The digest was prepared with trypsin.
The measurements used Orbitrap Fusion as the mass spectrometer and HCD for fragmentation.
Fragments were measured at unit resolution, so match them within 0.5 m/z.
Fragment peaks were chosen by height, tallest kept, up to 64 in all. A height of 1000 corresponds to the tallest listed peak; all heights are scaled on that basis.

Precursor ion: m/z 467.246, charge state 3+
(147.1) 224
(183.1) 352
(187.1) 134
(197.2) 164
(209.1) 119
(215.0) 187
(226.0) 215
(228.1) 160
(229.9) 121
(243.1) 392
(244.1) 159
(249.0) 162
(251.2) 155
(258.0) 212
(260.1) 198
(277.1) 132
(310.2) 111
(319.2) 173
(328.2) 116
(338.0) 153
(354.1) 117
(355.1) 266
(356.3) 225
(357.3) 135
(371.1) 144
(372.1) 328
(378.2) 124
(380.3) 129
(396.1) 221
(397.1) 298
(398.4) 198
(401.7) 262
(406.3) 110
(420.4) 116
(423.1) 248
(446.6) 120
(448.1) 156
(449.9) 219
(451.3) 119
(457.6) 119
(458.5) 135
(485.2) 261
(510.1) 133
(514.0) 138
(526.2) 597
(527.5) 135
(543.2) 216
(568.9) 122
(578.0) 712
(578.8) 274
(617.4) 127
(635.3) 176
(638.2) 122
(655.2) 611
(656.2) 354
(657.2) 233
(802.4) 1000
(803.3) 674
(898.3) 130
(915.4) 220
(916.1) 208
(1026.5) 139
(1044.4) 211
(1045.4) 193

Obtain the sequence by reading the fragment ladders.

The precursor appears at m/z 467.246 with charge 3+; its neutral mass is 1398.716 Da.

y series (read from the C-terminus; start 19.018, water plus a proton):
y1 147.1: +128.1 = K/Q
y2 260.1: +113.0 = L/I
y3 397.1: +137.0 = H
y4 526.2: +129.1 = E
y5 655.2: +129.0 = E
y6 802.4: +147.2 = F
y7 915.4: +113.0 = L/I
y8 1044.4: +129.0 = E
From the final y ion to the whole peptide (MH+): 355.3 = a gap, not read here

Starting from a proton (1.007), the b series reads from the N-terminus:
b2 228.1: +227.1 = maybe A + R, or K/Q + V, or L/I + N; order not shown
b4 485.2: +257.1 = maybe A + W, or C(+57.02) + P, or E + K/Q, or R + T; order not shown

Across the two ladders, b 228.1 to the complement of y 1044.4: 128.2 = K/Q

Putting the steps together: [gap 227.1](K/Q)ELFEEHL(K/Q). This is not a full sequence. Read L as L or I.

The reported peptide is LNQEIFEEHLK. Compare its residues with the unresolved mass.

227.1 Da is LN, whose residues add up to 227.127.
Calculated mass 1398.714 Da; observed 1398.716 Da.

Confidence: 0.99
Fragment assignments: 147.1: y(1) | 228.1: b(2) | 243.1: y(2)-NH3 or b(4)^2 | 260.1: y(2) | 328.2: y(5)^2 or a(3) | 397.1: y(3) | 401.7: y(6)^2 | 458.5: y(7)^2 | 485.2: b(4) | 526.2: y(4) | 578.0: y(9)-H2O^2 | 638.2: y(5)-NH3 | 655.2: y(5) | 802.4: y(6) | 915.4: y(7) | 1044.4: y(8)